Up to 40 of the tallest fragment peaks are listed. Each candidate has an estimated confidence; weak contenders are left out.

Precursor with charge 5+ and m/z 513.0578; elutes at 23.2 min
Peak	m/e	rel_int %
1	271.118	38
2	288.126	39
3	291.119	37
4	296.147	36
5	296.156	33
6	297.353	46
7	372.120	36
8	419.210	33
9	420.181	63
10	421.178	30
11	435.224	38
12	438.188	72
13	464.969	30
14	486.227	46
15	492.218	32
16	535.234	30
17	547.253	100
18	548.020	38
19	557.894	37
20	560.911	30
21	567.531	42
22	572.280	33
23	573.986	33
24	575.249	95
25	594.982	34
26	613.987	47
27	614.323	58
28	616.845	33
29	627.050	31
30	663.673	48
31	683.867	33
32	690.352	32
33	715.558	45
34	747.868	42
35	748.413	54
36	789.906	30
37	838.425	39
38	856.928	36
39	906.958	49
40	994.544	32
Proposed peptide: HWNHFGSGYRGSSLNIMRNLSK 60%
Observed mass: 2560.253 Da
Interpreted peaks: {"a4": 547.253, "b4": 575.249, "b3": 438.188, "b3-18": 420.181, "y17^3 isotope": 614.323, "y6": 748.413, "y17^3": 613.987, "b4^2": 288.126, "a2": 296.147, "y16^3": 594.982}

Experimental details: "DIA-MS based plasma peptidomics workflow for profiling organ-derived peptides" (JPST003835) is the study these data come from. The origin of the sample is Mus musculus. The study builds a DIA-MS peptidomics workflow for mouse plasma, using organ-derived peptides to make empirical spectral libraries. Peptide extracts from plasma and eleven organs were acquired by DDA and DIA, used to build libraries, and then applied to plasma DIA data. Sample details: material: hippocampus; extract: endogenous peptide extract. Take into account that no protease digestion was applied to these peptides. Spectra from timsTOF HT.